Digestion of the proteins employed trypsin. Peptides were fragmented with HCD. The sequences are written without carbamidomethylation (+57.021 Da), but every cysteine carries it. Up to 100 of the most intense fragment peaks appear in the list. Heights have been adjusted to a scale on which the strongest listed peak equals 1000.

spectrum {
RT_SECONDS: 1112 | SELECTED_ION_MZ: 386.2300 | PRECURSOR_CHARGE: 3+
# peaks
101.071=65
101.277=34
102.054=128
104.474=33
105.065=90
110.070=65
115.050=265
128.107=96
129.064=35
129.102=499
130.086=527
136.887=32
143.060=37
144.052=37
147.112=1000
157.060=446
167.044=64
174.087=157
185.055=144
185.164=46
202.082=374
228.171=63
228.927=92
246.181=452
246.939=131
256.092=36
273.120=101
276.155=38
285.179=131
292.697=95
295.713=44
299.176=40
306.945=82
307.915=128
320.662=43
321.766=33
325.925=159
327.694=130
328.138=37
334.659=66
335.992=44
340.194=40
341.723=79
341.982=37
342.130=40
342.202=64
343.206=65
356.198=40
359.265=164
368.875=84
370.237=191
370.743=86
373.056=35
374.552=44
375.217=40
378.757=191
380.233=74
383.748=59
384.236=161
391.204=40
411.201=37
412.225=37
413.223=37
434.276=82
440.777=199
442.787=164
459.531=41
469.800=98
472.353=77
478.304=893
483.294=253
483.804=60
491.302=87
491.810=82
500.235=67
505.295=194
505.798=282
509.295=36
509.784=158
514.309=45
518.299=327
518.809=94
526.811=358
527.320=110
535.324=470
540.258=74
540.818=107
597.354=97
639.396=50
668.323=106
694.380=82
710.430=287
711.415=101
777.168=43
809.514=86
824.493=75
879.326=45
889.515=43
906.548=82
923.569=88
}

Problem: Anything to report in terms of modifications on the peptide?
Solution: No reportable modification.

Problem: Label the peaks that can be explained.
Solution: y1 = 147.11, y8 2+ = 478.30, y1-NH3 = 130.09, y1-H2O = 129.10, y9 2+ = 535.32, y2 = 246.18, b2 = 202.08, y9-NH3 2+ = 526.81, y6 2+ = 378.76, y3 = 359.27, y7 2+ = 442.79, a2 = 174.09, b2-NH3 = 185.06, b3 = 273.12, y7-NH3 2+ = 434.28, y4 = 472.35, b6-NH3 2+ = 334.66, imm. Q = 101.07, y2-H2O = 228.17, b7-NH3 2+ = 391.20, int QRQ = 413.22, b3-NH3 = 256.09

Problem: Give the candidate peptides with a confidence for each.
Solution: SNAQRQLIVK (confident, 99%)

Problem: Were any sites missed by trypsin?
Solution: Missed after R5; count 1.

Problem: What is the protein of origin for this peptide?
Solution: Annexin A3 (ANXA3, P12429), residues 49 to 58.